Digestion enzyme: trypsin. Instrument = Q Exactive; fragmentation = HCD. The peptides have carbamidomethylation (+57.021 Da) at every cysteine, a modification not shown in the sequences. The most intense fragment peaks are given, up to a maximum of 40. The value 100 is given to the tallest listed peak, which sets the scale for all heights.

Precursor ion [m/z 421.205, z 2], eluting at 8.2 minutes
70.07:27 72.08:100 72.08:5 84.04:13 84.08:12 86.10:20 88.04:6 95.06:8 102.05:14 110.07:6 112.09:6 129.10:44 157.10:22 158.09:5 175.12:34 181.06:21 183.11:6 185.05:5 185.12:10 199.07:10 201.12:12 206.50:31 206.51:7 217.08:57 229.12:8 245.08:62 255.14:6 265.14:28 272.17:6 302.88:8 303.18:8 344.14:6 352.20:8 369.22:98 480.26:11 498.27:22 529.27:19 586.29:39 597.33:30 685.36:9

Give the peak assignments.
ion	m/z
y1 +R	175.12
y2 +P	272.17
y3 +P	369.22
y4 +E	498.27
y5 +V	597.33
b2 +DE	245.08
b3 +V	344.14
y1-NH3	158.09
y2-NH3	255.14
y3-NH3	352.20
y4-H2O	480.26
a1	88.04
a2	217.08
internal EV-CO	201.12
internal EV	229.12
imm P	70.07
imm V	72.08
imm E-H2O	84.04
imm E	102.05
imm R-NH3	112.09

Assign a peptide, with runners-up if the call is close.
DEVEPPR - 99%

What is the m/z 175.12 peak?
m/z 175.12 is due to y1, that is, the last residue (R), charge 1+.